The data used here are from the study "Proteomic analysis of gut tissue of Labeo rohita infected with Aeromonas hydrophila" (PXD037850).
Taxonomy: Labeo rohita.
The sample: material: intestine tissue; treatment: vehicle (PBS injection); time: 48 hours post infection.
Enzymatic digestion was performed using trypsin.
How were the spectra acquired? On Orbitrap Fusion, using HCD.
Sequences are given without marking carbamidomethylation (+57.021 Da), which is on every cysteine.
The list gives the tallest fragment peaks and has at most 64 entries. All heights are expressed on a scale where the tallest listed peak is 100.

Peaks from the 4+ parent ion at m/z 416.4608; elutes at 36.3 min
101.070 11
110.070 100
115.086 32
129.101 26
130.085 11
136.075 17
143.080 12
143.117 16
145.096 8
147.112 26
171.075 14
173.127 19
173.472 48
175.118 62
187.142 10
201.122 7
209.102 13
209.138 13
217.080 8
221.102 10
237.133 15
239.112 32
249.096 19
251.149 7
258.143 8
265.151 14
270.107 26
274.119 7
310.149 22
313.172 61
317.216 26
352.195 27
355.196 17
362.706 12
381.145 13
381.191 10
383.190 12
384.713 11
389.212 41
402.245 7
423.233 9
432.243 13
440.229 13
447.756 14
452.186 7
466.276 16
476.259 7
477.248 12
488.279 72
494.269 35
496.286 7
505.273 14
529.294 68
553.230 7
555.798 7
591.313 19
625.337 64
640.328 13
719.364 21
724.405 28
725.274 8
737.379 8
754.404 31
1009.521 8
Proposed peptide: TDQHATN(deam)GIVHVVDR (99%)
PTMs: deamidation on N7; Molecular formula: C69H111N23O25; Calculated mass: 1661.8121 Da; Precursor error: +1.2 ppm; Explained intensity: 42%; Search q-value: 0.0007; Precursor neutral mass: 1661.814 Da
Annotated peaks: immonium Q 101.07, immonium H 110.07, y1+ 175.12, b2+ 217.08, int HAT 310.15, y5++ 313.17, y6++ 362.71, y3+ 389.21, y12+++ 440.23, y8++ 447.76, int DQHA 452.19, y4+ 488.28, y9++ 505.27, b5+ 553.23, y10++ 555.80, y11++ 591.31, y5+ 625.34, y6+ 724.41